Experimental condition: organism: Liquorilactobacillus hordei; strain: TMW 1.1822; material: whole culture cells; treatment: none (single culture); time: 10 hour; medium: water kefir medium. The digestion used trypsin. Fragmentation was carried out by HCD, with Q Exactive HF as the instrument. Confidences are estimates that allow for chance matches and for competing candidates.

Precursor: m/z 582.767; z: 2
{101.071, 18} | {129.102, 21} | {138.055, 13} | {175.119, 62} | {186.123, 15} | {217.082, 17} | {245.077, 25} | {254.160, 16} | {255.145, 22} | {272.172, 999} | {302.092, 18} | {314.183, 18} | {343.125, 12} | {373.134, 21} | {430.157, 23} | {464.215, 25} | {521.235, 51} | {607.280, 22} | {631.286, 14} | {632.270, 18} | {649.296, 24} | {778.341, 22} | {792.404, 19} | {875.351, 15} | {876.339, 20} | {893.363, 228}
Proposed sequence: DEQGKGYDPR (near certain, 99%)
Matched intensity: 90% | Bonds covered: 7 of 9 | Species: Liquorilactobacillus hordei | Measured neutral mass: 1163.519 Da
Marked peaks: 101.071 immonium Q | 175.119 y1+ | 186.123 GK internal | 217.082 a2+ | 245.077 b2+ | 254.160 y2-H2O+ | 255.145 y2-NH3+ | 272.172 y2+ | 314.183 QGK internal | 373.134 b3+ | 430.157 b4+ | 464.215 KGYD internal | 607.280 y5+ | 778.341 b7+ | 792.404 y7+ | 875.351 b8-H2O+ | 876.339 b8-NH3+ | 893.363 b8+